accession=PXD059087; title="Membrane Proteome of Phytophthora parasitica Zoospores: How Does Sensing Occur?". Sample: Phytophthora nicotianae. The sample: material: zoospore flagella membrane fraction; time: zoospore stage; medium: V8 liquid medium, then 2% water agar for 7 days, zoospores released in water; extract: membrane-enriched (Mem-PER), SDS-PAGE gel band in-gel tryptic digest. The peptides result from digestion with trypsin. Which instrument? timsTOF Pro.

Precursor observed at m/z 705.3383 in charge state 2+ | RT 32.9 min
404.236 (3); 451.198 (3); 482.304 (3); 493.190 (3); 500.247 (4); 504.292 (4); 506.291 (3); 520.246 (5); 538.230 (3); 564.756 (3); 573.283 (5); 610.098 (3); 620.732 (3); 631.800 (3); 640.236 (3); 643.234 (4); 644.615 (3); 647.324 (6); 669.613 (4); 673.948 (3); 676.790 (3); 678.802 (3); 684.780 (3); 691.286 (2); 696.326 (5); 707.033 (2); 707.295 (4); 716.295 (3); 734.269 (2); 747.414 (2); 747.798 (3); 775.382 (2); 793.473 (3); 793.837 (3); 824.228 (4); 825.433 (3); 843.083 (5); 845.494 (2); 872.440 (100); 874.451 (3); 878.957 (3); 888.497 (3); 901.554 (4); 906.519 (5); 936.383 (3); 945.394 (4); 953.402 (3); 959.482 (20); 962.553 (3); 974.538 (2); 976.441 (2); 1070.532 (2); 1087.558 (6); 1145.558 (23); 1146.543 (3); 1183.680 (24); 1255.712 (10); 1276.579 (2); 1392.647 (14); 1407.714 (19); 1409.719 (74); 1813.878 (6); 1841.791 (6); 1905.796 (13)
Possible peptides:
#1 YTWSPAGGWWAK (99%)
Calculated monoisotopic mass: 1408.6564 Da
Share of listed intensity explained: 36%
Cleavages seen: 6 of 11
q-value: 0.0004
Measured neutral mass: 1408.662 Da
Matched peaks: 404.236 is y3 | 451.198 is b3 | 538.230 is b4 | 564.756 is y10-NH3^2 | 573.283 is y10^2 | 647.324 is y5 | 696.326 is precursor-H2O^2 | 775.382 is y7 | 872.440 is y8 | 959.482 is y9 | 1145.558 is y10